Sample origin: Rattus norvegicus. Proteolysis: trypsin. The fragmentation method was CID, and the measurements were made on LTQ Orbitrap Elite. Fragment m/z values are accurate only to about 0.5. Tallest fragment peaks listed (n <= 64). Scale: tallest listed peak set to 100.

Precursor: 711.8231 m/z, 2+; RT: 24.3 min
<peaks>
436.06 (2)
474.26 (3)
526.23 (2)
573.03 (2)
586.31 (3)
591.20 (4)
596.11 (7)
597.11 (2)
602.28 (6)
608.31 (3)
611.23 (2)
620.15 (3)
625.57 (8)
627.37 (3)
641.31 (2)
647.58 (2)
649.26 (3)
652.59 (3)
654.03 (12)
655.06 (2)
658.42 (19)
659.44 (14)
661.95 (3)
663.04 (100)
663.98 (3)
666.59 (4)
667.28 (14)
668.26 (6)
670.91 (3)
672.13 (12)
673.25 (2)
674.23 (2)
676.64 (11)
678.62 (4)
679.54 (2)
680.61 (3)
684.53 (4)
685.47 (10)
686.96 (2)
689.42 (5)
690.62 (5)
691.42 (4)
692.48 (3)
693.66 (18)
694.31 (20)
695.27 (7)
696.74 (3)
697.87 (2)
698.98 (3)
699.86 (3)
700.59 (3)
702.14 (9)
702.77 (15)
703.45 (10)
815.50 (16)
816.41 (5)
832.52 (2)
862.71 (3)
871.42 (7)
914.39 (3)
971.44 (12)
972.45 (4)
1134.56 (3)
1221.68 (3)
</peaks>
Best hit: (cam)-GSSYGVTSTESYK
Est. probability: 35%
What each peak is: 526.23 y_4 | 608.31 b_6 | 627.37 y_5 | 702.77 precursor-18(2+) | 815.50 y_7 | 816.41 y_7 iso1 | 914.39 y_8 | 971.44 y_9 | 972.45 y_9 iso1 | 1134.56 y_10 | 1221.68 y_11